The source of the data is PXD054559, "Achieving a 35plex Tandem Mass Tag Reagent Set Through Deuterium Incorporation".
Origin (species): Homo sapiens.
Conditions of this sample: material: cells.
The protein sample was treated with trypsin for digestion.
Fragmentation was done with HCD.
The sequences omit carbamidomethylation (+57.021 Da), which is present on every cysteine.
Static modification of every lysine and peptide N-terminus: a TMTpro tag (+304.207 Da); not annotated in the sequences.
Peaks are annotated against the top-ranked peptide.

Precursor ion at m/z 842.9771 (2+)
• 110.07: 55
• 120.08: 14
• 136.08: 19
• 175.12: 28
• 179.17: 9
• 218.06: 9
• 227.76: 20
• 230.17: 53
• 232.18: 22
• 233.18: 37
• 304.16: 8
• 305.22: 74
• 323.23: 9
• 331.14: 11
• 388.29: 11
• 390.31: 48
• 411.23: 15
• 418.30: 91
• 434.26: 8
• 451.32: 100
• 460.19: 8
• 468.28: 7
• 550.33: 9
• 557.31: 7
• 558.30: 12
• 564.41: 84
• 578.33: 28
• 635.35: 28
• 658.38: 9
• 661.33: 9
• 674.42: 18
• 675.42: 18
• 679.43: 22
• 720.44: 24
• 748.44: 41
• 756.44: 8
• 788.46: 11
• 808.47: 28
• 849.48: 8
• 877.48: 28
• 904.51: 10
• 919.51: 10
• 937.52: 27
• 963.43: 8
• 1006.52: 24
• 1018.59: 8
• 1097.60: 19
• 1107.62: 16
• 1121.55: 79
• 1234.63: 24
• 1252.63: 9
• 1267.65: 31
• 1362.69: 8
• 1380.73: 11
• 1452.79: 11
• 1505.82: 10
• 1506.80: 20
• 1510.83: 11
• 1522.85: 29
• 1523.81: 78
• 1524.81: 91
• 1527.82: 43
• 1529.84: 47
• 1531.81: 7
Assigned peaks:
  451.32 y1
  418.30 b1
  564.41 y2
  1121.55 b7
  305.22 tag ion
  390.31 a1
  748.44 b4
  1267.65 y8
  578.33 b2
  877.48 b5
  635.35 b3
  808.47 y4
  937.52 y5
  720.44 a4
  1006.52 b6
  1234.63 b8
  679.43 y3
  1107.62 y7
  331.14 internal CGL
  919.51 y5-18
  218.06 internal CG
  550.33 a2
  460.19 internal CGLE
  849.48 a5
Best candidate: ICGLEEDLK
Reliability: almost certain
Modifications: only the fixed ones | Elemental formula: C61[13C]14H127N13[15N]4O23S | Theoretical neutral mass: 1683.9363 Da | Precursor mass error: +2.0 ppm | Share of listed intensity explained: 51% | Organism: Homo sapiens | Measured neutral mass: 1683.940 Da | Residues whose order the peaks leave open: none